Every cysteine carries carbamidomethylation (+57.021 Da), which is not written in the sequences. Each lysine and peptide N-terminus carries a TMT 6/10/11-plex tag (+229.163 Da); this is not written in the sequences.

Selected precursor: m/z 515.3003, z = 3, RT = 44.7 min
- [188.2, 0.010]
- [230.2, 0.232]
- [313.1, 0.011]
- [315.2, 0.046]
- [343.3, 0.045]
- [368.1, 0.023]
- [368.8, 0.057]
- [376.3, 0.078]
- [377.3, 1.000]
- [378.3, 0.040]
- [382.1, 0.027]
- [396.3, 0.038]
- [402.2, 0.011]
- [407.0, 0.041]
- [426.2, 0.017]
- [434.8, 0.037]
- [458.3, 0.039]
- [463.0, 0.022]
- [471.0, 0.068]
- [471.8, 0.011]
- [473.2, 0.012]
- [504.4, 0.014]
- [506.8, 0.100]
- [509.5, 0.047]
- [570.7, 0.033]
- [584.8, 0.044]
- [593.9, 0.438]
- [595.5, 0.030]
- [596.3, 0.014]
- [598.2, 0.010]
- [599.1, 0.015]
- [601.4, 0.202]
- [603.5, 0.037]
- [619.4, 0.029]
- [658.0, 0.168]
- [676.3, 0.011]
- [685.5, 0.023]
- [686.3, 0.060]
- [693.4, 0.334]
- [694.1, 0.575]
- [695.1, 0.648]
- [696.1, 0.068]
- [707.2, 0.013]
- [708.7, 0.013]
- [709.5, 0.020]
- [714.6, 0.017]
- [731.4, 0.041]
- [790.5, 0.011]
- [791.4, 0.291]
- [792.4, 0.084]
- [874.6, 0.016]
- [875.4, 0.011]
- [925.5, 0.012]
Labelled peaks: 315.2 -> a1+ | 343.3 -> b1+ | 376.3 -> y1+ | 434.8 -> y5++ | 509.5 -> p-H2O+++ | 601.4 -> y8++ or b3-H2O+ | 603.5 -> y3+ | 619.4 -> b3+ | 731.4 -> y4+
Best hit: IYIGDQVQK plus a sodium ion in place of a proton (+21.982 Da), site not determined
Match probability: 40%

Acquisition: Organisms in this study: Homo sapiens and Mus musculus. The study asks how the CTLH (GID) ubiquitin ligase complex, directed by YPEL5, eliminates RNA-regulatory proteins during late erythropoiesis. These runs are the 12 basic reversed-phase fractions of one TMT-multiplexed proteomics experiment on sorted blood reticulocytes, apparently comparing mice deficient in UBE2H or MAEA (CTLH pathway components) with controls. The digestion used trypsin. Ions fragmented via CID. The fragment scans are low resolution (about ±0.5 m/z).